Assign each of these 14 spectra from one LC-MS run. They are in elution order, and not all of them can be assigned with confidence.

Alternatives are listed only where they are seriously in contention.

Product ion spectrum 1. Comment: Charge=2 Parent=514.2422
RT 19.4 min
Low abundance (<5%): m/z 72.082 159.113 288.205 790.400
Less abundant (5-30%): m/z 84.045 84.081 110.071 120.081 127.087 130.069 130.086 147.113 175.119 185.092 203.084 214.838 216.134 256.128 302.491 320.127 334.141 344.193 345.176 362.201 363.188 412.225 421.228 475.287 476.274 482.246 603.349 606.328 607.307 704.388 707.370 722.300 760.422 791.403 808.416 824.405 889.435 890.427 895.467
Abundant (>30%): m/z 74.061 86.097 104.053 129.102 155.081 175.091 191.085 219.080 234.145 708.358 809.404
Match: M[Oxidation]ATTMIQ[Deamidated]SK
Match confidence: toss-up
Other candidates: none close
Fragment annotation:
74.061 Imm-T
84.081 Imm-K-17
86.097 Imm-L/I
104.053 Imm-M
129.102 y1-18
130.086 y1-17
147.113 y1
155.081 b2-64
191.085 a2
216.134 y2-18
219.080 b2
234.145 y2
256.128 b3-64
320.127 b3
334.141 int TTM
345.176 y3-18
363.188 y3
476.274 y4
482.246 precursor-64^2
607.307 y5
708.358 y6
791.403 y7-18
809.404 y7

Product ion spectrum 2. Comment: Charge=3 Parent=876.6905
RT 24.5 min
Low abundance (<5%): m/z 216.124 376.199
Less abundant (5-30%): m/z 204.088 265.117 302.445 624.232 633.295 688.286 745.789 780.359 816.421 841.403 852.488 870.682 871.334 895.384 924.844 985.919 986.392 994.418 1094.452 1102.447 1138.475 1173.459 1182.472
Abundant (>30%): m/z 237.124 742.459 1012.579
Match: TYC[Carbamidomethyl]SEPEKVDKDNEDFQESNR + a potassium ion in place of a proton (+37.956 Da) (site open)
Match confidence: very likely
Other candidates: none close
Species: Homo sapiens
Fragment annotation:
237.124 a2
265.117 b2
376.199 y3
624.232 b10^2
633.295 y5
688.286 b11^2
745.789 b12^2
780.359 y6
870.682 precursor-18^3
895.384 y7
924.844 b15^2
985.919 y16-17^2
994.418 y16^2
1102.447 y18^2
1138.475 y9
1173.459 y19-18^2
1182.472 y19^2

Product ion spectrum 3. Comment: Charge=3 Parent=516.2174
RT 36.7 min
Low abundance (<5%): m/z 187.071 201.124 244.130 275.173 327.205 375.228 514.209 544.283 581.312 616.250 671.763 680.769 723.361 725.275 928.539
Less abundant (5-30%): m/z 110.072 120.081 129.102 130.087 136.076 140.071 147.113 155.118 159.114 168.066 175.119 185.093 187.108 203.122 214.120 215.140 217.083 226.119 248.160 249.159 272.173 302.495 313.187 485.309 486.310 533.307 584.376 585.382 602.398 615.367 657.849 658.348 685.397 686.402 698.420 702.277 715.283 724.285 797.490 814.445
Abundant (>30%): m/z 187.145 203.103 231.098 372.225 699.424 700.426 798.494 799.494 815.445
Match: VSEADSSNADWVTK and a calcium ion in place of two protons (+37.947 Da), position not fixed by the fragments
Match confidence: toss-up
Other candidates: none close
Fragment annotation:
129.102 y1-18
130.087 y1-17
147.113 y1
159.114 a2
187.108 b2
248.160 y2
514.209 y9-18^2
533.307 y4
616.250 y11^2
671.763 y12-18^2
680.769 y12^2
715.283 y13-18^2
724.285 y13^2

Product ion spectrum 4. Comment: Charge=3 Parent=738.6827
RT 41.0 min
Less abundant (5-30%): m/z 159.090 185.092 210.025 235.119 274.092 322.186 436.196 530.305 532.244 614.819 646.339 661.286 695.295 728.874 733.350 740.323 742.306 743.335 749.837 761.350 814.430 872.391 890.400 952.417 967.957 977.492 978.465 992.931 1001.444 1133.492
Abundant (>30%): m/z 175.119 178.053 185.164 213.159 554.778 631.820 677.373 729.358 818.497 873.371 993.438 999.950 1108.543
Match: IVSSAMEPDREYHFGQAVR plus a sodium ion in place of a proton (+21.982 Da), site not determined
Match confidence: toss-up
Other candidates: none close
Fragment annotation:
175.119 y1
185.164 a2
213.159 b2
530.305 y5
631.820 y10^2
677.373 y6
729.358 y12-17^2
740.323 b7
814.430 y7
952.417 b9
977.492 y8
992.931 y17-17^2
993.438 y17-17^2 13C
1001.444 y17^2

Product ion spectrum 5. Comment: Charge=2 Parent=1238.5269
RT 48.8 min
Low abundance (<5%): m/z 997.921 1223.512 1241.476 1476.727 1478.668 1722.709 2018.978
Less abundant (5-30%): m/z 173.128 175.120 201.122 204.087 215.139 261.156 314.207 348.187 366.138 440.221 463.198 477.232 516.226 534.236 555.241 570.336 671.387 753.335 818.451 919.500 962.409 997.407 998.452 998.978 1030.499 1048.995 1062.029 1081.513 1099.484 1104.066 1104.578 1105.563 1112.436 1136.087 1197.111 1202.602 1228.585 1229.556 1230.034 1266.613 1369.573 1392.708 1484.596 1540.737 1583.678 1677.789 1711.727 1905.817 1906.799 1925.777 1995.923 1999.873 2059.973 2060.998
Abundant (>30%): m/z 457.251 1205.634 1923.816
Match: MFTTAPDQVDKEDEDFQ[Deamidated]ESNK isolated at M+1
Match confidence: very likely
Other candidates: none close
Formula: C104H155N25O43S; Calculated mass: 2474.0431 Da; Bond coverage: 13 of 20; Species: Homo sapiens
Fragment annotation:
261.156 y2
348.187 y3
463.198 b4-18
477.232 y4
534.236 b5-18
555.241 int PDQVD
753.335 y6
962.409 y16^2
997.407 y8
997.921 y17^2
1112.436 y9
1241.476 y10
1369.573 y11
1478.668 b13
1484.596 y12
1583.678 y13
1711.727 y14
1722.709 b15
1905.817 y16-18
1906.799 y16-17
1923.816 y16

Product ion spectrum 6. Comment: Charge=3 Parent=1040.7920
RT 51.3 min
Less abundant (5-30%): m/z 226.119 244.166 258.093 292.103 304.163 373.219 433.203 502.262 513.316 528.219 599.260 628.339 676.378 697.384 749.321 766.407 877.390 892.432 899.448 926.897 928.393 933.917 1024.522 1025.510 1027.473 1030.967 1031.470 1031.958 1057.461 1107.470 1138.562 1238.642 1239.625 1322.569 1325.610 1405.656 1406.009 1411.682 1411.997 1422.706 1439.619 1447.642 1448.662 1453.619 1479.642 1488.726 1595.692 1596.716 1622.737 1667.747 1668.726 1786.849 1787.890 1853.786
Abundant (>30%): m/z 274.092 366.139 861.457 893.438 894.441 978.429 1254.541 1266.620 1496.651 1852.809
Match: RSVAVYGQYGGQ[Deamidated]PC[Carbamidomethyl]VGNAFETQSC[Carbamidomethyl]EPTR isolated at M+1
Match confidence: toss-up
Other candidates: RSVAVYGQYGGQPC[Carbamidomethyl]VGN[Deamidated]AFETQSC[Carbamidomethyl]EPTR isolated at M+1, long shot
Species: Homo sapiens
Fragment annotation under the best match:
373.219 y3
502.262 y4
513.316 b5
528.219 int PC[Carbamidomethyl]VGN
599.260 int PC[Carbamidomethyl]VGNA
676.378 b6
749.321 y6
861.457 b8
877.390 y7
926.897 y16^2
978.429 y8
1024.522 b9
1107.470 y9
1138.562 b11
1254.541 y10
1439.619 y12
1496.651 y13
1852.809 y16

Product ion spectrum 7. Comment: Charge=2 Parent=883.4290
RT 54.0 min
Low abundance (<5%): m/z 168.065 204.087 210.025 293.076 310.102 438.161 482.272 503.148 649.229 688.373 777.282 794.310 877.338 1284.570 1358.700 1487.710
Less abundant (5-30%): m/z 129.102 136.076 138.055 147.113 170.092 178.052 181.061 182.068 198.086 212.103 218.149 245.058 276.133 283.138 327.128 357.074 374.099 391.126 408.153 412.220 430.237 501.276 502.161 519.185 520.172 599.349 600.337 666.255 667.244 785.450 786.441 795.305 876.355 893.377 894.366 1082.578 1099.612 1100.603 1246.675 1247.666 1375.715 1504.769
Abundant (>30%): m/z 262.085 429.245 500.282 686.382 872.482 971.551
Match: NM[Oxidation]EQ[Deamidated]FQVSVSVAPNAK
Match confidence: toss-up
Other candidates: NM[Oxidation]EQFQ[Deamidated]VSVSVAPNAK, toss-up
Species: Homo sapiens
Fragment annotation under the best match:
129.102 y1-18
147.113 y1
198.086 b2-64
212.103 int PN
218.149 y2
245.058 b2-17
262.085 b2
276.133 int FQ
283.138 int APN
327.128 b3-64
374.099 b3-17
391.126 b3
412.220 y4-17
429.245 y4
500.282 y5
502.161 b4-18
503.148 b4-17
520.172 b4
599.349 y6
649.229 b5-18
667.244 b5
686.382 y7
777.282 b6-18
785.450 y8
795.305 b6
872.482 y9
876.355 b7-18
877.338 b7-17
894.366 b7
971.551 y10
1082.578 y11-17
1099.612 y11
1246.675 y12
1358.700 y13-17
1375.715 y13
1504.769 y14

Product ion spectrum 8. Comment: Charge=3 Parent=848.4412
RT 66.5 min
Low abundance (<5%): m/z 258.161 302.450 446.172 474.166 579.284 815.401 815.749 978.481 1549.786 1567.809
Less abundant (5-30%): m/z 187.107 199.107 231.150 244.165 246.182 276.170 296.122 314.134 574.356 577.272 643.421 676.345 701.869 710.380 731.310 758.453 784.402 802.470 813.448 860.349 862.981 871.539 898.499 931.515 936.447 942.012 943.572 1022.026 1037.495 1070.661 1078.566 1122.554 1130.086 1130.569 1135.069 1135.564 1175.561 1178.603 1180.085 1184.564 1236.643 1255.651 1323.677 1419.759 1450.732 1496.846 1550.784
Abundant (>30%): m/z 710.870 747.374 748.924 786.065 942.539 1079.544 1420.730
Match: not identified

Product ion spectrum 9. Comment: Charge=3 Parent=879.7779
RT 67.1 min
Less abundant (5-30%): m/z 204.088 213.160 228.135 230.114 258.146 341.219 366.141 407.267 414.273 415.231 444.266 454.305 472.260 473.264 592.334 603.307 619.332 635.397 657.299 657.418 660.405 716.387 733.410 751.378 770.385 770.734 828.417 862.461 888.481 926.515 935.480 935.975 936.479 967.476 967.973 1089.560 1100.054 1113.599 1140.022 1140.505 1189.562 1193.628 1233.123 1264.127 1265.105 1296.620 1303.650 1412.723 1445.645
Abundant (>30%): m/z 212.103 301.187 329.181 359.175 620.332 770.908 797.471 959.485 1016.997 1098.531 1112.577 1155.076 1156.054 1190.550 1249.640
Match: ATGVLYDYVN[Deamidated]KYHWEHTGLTLR
Match confidence: near certain
Other candidates: none close
Formula: C122H177N31O35; Calculated mass: 2636.3023 Da; Mass error: +3.6 ppm; Bond coverage: 14 of 21; Species: Homo sapiens
Fragment annotation:
212.103 b3-18
230.114 b3
258.146 int TGV
301.187 a4
329.181 b4
660.405 y6
770.908 y12^2
797.471 y7
828.417 y13^2
926.515 y8
959.485 y15^2
1016.997 y16^2
1098.531 y17^2
1112.577 y9
1155.076 y18^2
1233.123 y20^2
1249.640 y10
1412.723 y11

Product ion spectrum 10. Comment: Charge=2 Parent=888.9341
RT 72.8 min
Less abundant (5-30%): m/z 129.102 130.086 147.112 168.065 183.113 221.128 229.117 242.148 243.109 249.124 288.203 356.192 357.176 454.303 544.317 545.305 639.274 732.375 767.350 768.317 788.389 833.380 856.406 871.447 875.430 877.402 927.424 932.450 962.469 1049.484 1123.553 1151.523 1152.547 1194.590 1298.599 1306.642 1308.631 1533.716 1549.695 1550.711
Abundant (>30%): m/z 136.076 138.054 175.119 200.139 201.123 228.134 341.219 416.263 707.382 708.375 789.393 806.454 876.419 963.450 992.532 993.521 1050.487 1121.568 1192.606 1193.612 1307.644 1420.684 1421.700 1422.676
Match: NLQ[Deamidated]NNAEWVYQGAIR
Match confidence: long shot
Other candidates: NLQN[Deamidated]NAEWVYQGAIR, long shot; NLQNN[Deamidated]AEWVYQGAIR, long shot; N[Deamidated]LQNNAEWVYQGAIR, long shot
Species: Homo sapiens
Fragment annotation under the best match:
136.076 Imm-Y
175.119 y1
200.139 a2
228.134 b2
242.148 int GAI
288.203 y2
357.176 b3
416.263 y4
544.317 y5
639.274 b6-17
707.382 y6
768.317 b7-17
806.454 y7
992.532 y8
1121.568 y9
1192.606 y10
1193.612 y10 13C
1306.642 y11
1420.684 y12

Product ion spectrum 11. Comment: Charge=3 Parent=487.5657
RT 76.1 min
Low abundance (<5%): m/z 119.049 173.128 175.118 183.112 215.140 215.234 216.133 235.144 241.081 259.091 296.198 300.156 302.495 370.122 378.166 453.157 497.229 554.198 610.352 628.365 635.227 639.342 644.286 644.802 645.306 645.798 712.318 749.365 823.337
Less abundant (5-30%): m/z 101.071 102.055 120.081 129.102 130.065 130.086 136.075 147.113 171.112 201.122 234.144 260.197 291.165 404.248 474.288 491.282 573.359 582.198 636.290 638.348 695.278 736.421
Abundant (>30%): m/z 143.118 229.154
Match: GLEEELQFSLGSK with an aluminium ion in place of three protons (+23.958 Da); the site is not settled
Match confidence: very likely
Other candidates: none close
Fragment annotation:
101.071 Imm-Q
102.055 Imm-E
120.081 Imm-F
129.102 y1-18
130.086 y1-17
143.118 a2
147.113 y1
171.112 b2
173.128 int SL-28
183.112 int SL-18
201.122 int SL
216.133 y2-18
234.144 y2
291.165 y3
300.156 b3
404.248 y4
453.157 b4
491.282 y5
554.198 a5
582.198 b5
638.348 y6
645.798 y11^2
695.278 b6
823.337 b7

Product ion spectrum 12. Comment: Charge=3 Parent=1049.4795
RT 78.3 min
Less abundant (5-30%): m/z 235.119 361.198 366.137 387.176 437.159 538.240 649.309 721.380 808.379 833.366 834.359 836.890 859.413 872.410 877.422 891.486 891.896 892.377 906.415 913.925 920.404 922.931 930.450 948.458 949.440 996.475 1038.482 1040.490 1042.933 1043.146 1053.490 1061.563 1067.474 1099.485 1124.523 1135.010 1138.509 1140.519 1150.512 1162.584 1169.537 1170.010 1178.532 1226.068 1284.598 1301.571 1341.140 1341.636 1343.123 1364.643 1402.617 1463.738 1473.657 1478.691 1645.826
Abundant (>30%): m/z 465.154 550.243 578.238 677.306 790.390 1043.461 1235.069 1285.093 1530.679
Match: unassigned

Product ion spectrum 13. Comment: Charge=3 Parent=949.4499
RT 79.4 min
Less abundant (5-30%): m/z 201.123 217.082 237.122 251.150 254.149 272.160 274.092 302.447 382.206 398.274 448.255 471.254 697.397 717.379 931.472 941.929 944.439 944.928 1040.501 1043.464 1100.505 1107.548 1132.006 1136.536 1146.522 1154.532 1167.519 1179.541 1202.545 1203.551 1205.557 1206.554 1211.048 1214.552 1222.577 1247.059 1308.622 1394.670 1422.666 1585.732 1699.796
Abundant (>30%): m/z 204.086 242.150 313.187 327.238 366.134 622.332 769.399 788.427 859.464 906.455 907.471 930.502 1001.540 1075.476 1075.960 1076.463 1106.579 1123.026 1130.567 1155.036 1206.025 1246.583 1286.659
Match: IAGLASAIDM[Oxidation]STNYNSDSLHFSNVFR
Match confidence: near certain
Other candidates: none close
Formula: C123H188N34O42S; Calculated mass: 2845.3341 Da; Mass error: -2.2 ppm; Bond coverage: 15 of 25; Species: Homo sapiens; Peptide ends: one end was not made by the enzyme
Fragment annotation:
242.150 b3
254.149 int LAS-18
272.160 int LAS
313.187 int AGLA
622.332 y5
769.399 y6
906.455 y7
944.439 y16^2
1001.540 y8-18
1043.464 y18-64^2
1075.476 y18^2
1106.579 y9
1132.006 y19^2
1167.519 y20^2
1202.545 y21-17^2
1211.048 y21^2
1246.583 y22^2
1308.622 y11
1422.666 y12
1585.732 y13
1699.796 y14

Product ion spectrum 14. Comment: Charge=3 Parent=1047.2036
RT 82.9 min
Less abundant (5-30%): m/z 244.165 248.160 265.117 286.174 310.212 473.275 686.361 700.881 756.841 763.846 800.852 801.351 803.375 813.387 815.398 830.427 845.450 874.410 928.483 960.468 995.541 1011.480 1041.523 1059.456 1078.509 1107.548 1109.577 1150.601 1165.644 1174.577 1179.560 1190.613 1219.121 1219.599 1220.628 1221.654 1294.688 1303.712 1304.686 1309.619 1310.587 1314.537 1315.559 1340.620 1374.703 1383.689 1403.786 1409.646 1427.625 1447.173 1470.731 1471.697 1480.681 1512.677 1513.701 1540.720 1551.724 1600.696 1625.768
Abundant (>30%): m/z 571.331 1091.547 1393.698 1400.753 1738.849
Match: VVSMDENFHPLNELIPLVYIQ[Deamidated]DPKGNR isolated at M+1
Match confidence: very likely
Other candidates: none close
Formula: C141H220N36O43S; Calculated mass: 3137.5856 Da; Bond coverage: 13 of 26; Species: Homo sapiens
Fragment annotation:
286.174 b3
310.212 int PLV
473.275 int PLVY
571.331 y5
686.361 y6
700.881 y12^2
756.841 b13^2
813.387 b14^2
815.398 y7
928.483 y8
1059.456 b9
1091.547 y9
1190.613 y10
1303.712 y11
1400.753 y12
1470.731 y25^2
1512.677 b13
1625.768 b14
1738.849 b15

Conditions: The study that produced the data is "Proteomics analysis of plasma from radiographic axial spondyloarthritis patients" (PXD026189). Origin (species): Homo sapiens. Recorded for this sample: material: depleted plasma; treatment: adalimumab; clinical group: axial spondyloarthritis, responder. Proteolysis was carried out with trypsin. Instrument: Q Exactive HF.